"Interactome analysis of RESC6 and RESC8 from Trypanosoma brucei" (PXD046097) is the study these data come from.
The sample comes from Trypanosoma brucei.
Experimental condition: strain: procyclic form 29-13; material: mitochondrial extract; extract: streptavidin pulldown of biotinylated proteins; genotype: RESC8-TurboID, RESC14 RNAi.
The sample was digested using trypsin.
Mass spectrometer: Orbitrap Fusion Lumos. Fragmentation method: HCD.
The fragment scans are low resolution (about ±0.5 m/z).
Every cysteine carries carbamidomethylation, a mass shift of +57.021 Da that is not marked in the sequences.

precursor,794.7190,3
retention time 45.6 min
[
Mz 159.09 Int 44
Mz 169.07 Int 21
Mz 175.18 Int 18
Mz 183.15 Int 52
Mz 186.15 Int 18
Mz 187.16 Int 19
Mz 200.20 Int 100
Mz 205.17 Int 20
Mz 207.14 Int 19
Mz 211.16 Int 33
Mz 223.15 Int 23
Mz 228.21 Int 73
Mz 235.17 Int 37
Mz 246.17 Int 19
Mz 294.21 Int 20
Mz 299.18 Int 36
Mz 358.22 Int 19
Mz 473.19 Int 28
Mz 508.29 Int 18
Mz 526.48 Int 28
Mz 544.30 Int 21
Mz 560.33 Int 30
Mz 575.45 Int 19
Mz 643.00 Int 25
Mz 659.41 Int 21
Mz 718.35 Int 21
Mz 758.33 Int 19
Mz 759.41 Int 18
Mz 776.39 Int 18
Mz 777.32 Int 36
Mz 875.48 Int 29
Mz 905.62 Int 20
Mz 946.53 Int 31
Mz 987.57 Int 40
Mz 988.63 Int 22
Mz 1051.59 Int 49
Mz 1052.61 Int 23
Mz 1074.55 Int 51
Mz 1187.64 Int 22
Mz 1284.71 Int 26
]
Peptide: NIAPIM(+15.99)DICSTVPHASDHLM(+15.99)K, probability 0.90
Mods: oxidation on M6 and oxidation on M20
Formula: C100H164N28O33S3
Monoisotopic mass: 2381.1178 Da
Precursor error: +7.3 ppm
Explained intensity: 34%
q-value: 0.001
Measured neutral mass: 2381.135 Da
Order not shown by the fragments: N1-I2, P4-V12, P13-S16, H18-L19, M20-K21
Peaks accounted for: 294.21 [y2], 544.30 [y4], 659.41 [y5], 1051.59 [y9], 526.48 [y9++], 228.21 [b2], 299.18 [b3], 211.16 [b2-NH3], 200.20 [a2], 1052.61 [y9 M+1]